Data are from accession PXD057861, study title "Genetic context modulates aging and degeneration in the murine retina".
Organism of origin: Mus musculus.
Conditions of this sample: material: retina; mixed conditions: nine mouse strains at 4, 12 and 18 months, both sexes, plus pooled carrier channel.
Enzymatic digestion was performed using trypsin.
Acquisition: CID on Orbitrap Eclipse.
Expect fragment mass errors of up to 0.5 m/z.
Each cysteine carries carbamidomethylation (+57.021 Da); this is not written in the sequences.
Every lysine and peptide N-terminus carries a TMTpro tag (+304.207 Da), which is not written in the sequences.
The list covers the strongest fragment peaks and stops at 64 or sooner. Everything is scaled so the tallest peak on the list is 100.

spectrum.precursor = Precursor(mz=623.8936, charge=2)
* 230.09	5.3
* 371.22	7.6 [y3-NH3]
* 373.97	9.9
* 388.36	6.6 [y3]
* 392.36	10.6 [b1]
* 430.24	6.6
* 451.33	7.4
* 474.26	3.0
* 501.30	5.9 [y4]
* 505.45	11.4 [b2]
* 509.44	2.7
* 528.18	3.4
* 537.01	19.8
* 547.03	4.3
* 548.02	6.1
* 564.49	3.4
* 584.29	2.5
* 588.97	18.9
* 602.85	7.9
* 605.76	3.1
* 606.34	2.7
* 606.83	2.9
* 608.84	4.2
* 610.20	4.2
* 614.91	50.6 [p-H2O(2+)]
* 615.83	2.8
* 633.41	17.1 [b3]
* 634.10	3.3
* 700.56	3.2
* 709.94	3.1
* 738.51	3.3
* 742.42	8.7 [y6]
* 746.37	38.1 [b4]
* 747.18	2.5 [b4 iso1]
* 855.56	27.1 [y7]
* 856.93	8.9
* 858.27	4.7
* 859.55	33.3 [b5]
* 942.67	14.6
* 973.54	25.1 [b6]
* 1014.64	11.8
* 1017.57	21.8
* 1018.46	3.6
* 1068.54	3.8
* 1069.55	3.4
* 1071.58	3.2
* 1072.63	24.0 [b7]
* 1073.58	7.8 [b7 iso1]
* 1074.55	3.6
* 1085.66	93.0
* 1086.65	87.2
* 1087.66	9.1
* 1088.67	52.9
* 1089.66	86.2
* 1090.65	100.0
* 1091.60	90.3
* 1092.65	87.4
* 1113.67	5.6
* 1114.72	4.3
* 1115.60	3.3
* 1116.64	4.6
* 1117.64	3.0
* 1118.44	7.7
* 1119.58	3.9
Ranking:
- SLQLINVR	0.99
PTMs: only the fixed ones; Elemental formula: C49[13C]7H100N14[15N]2O15; Theoretical neutral mass: 1245.7730 Da; Error: -0.3 ppm; Bond coverage: 7 of 7; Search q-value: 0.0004; Protein: Interphotoreceptor matrix proteoglycan 2 (Impg2, Q80XH2); Location: 375-382; Protein's organism: Mus musculus; Observed mass: 1245.773 Da